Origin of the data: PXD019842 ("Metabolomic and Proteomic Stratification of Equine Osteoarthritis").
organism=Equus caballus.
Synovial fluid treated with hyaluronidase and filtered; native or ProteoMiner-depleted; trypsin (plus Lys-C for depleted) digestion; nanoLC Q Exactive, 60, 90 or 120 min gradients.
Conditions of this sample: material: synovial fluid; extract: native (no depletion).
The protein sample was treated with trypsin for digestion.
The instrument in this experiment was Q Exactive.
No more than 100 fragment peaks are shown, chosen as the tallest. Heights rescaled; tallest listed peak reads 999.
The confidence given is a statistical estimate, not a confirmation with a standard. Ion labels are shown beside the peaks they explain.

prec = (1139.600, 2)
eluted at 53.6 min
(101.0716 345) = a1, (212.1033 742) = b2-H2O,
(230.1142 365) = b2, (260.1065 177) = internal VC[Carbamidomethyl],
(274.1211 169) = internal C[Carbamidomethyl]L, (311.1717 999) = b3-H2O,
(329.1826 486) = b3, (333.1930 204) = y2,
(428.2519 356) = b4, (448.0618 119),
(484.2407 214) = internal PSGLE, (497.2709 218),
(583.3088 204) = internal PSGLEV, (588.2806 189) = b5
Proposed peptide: [Carbamidomethyl]-ATVVC[Carbamidomethyl]LISDFSPSGLEVIWK, 0.40